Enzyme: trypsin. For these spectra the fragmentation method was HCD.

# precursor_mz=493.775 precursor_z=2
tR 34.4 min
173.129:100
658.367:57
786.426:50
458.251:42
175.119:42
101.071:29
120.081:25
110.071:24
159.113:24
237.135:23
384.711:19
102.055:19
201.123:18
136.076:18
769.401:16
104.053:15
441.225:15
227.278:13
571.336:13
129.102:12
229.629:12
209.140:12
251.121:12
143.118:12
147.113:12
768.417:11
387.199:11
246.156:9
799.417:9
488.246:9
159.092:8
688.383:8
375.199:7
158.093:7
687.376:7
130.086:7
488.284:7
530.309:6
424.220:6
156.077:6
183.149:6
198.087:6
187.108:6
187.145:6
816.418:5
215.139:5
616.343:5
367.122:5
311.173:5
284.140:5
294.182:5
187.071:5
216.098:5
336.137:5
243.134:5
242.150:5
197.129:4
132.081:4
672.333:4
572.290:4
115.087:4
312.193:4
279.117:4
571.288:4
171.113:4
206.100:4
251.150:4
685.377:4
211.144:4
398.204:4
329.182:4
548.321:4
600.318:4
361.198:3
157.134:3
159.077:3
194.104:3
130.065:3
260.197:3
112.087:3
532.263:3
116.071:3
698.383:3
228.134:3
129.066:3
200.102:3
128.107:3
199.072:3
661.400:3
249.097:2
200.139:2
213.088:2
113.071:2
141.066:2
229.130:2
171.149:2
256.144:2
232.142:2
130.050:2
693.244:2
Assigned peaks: y1 +R at 175.12; y2 +W at 361.20; y3 +P at 458.25; y4 +L at 571.34; y5 +S at 658.37; y6 +Q at 786.43; b2 +SL at 201.12; b3 +Q at 329.18; y1-NH3 at 158.09; y3-NH3 at 441.23; y6-H2O at 768.42; y6-NH3 at 769.40; y6-H2O++ at 384.71; b3-H2O at 311.17; b4-H2O at 398.20; a2 at 173.13; internal LP-CO at 183.15; internal QS-H2O at 198.09; internal LP at 211.14; internal QS at 216.10; internal LQ at 242.15; internal PW-CO at 256.14; internal PW at 284.14; imm(Q) at 101.07; imm(R-NH3) at 112.09; imm(W) at 159.09
Suggested sequence: SLQSLPWR, 99%
Explained intensity: 49%
Backbone bonds with an ion: 6 of 7
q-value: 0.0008